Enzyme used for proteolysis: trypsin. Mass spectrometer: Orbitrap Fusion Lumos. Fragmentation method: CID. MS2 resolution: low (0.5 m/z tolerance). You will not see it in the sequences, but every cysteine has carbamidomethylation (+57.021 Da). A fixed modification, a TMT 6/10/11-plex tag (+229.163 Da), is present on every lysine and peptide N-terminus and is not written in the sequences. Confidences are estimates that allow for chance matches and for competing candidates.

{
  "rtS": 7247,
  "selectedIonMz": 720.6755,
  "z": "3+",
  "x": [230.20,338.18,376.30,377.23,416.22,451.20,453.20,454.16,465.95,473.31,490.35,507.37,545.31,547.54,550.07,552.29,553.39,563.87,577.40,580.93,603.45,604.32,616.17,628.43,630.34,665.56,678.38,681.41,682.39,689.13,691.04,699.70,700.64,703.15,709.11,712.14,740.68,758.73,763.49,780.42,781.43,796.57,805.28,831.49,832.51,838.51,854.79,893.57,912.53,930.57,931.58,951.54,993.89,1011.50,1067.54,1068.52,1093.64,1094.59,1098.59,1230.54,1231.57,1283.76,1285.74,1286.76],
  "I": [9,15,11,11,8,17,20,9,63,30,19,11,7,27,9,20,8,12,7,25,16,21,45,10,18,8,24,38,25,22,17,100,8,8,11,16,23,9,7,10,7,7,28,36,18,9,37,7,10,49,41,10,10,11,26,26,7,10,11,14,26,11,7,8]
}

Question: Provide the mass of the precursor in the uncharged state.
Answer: 2159.005 Da, where the mass equals 3 times (m/z − 1.00728).

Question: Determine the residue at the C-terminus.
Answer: That is arginine (R).

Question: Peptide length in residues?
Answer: It has 16 residues.

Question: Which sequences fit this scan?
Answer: NMELNVYGDDVEVDYR 0.99

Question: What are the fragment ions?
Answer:
y2	338.18
y3	453.20
b6++	465.95
b7++	547.54
y4	552.29
y4 isotope	553.39
b3	604.32
y10++	616.17
y11++	665.56
y5	681.41
b10++	691.04
b11++	740.68
y6-NH3	763.49
y6	780.42
y6 isotope	781.43
b12++	805.28
b5	831.49
b5 isotope	832.51
b13++	854.79
b6	930.57
y9	1067.54
b7	1093.64
y10	1230.54